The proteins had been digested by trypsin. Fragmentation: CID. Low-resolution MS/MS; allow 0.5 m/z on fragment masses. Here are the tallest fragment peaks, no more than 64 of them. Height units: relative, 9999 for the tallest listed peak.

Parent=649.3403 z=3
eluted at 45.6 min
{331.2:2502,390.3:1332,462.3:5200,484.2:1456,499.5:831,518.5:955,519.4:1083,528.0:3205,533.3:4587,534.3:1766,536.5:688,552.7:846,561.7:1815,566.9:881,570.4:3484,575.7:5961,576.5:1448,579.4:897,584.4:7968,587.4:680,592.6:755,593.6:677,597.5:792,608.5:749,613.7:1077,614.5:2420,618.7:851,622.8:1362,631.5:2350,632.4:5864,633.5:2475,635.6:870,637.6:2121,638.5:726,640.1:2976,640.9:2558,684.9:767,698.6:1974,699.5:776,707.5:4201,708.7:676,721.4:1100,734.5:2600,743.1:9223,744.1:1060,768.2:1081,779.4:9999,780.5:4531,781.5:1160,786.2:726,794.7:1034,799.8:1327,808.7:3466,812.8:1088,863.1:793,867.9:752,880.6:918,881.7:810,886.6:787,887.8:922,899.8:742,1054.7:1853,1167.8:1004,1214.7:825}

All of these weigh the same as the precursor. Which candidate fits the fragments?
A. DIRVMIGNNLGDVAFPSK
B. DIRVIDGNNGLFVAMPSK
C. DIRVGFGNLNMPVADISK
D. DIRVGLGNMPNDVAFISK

Final answer: B, DIRVIDGNNGLFVAMPSK. Matching b and y ions: 8 for A, 17 for B, 7 for C and 8 for D.

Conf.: 99%
What each peak is: 331.2 [y3], 390.3 [y7^2+], 462.3 [y4], 484.2 [b4], 499.5 [b9^2+], 528.0 [b10^2+], 533.3 [y5], 534.3 [y5 13C], 579.4 [b5-H2O], 584.4 [b11^2+], 597.5 [b5], 632.4 [y6], 633.5 [y6 13C], 698.6 [b13-H2O^2+], 707.5 [b13^2+], 743.1 [b14^2+], 779.4 [y7], 780.5 [y7 13C], 808.7 [b15^2+], 1054.7 [b10]